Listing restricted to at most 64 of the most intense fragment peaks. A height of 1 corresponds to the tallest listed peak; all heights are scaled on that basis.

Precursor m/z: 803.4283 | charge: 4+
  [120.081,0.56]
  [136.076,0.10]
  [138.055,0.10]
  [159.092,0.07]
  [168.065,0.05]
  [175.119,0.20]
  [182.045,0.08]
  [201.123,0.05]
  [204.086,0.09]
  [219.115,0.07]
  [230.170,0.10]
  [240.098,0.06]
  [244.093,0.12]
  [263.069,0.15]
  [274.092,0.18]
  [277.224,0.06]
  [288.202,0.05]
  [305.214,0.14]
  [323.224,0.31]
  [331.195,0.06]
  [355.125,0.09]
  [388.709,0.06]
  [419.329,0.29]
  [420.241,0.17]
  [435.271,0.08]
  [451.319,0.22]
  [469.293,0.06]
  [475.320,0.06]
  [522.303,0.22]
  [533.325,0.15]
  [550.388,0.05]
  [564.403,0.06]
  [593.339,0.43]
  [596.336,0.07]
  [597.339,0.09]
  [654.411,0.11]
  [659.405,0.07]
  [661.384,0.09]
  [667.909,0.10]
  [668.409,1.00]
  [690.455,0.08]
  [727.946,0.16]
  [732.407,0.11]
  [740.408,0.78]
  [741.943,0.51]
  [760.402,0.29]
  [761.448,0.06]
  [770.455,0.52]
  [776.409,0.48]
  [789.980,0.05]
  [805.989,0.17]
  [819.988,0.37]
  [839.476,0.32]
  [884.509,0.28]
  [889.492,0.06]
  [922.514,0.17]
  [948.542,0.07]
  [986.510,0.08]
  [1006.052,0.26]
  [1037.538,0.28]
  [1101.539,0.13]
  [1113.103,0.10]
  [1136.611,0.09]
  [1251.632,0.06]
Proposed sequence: none found

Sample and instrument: Sample from Homo sapiens. Digest: trypsin. The peptide ions were fragmented by HCD; the mass spectrometer was Orbitrap Exploris 480.